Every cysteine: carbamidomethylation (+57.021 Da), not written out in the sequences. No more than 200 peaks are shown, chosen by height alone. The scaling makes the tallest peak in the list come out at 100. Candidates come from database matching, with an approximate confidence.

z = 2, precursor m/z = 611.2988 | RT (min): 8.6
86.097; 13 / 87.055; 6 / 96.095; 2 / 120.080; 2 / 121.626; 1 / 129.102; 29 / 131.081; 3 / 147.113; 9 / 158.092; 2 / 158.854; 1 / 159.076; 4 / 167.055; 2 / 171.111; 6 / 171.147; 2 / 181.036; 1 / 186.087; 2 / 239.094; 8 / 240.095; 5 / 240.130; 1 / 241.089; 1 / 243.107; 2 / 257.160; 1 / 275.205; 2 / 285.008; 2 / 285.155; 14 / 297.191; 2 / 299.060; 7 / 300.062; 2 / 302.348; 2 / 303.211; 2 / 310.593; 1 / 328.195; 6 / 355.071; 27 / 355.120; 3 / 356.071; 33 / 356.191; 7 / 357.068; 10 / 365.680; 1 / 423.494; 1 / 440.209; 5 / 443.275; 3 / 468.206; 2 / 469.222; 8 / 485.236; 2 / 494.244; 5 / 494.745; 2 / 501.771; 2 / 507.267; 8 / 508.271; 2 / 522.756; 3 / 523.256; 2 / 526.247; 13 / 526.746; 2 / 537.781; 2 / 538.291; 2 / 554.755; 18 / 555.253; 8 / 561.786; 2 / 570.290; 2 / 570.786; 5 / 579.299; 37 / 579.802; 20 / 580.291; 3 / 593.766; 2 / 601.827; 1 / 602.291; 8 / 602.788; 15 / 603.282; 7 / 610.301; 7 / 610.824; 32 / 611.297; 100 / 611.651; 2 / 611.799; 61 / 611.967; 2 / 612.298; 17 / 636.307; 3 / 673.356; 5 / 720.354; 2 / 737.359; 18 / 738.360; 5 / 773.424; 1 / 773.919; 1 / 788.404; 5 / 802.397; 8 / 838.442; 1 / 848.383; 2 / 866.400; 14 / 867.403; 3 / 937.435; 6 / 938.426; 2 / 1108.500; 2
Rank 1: LGNAETEGM(ox)RK (99%)
Modifications: oxidation on M9
Formula: C48H84N16O19S
Measured neutral mass: 1220.583 Da
Stretches of unproven order: G8-M9
Explained peaks:
- 86.10: L/I immonium
- 87.06: N immonium
- 129.10: y1-H2O
- 147.11: y1
- 171.11: b2
- 243.11: int(GNA)
- 257.16: a3
- 285.16: b3
- 303.21: y2
- 328.20: a4
- 356.19: b4
- 468.21: b5-NH3
- 469.22: y8 2+
- 485.24: b5
- 494.24: y9-CH4SO 2+
- 494.75: y9-CH4SO 2+ isotope
- 507.27: y4
- 508.27: y4 isotope
- 522.76: y10-CH4SO 2+
- 523.26: y10-CH4SO 2+ isotope
- 526.25: y9 2+
- 526.75: y9 2+ isotope
- 554.76: y10 2+
- 555.25: y10 2+ isotope
- 579.30: precursor-CH4SO 2+
- 579.80: precursor-CH4SO 2+ isotope
- 602.29: precursor-H2O 2+
- 602.79: precursor-NH3 2+
- 611.30: precursor 2+
- 611.80: precursor 2+ isotope
- 612.30: precursor 2+ 2nd isotope
- 636.31: y5
- 673.36: y6-CH4SO
- 737.36: y6
- 738.36: y6 isotope
- 802.40: y7-CH4SO
- 848.38: y7-H2O
- 866.40: y7
- 867.40: y7 isotope
- 937.44: y8
- 1108.50: y10

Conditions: enzyme=trypsin.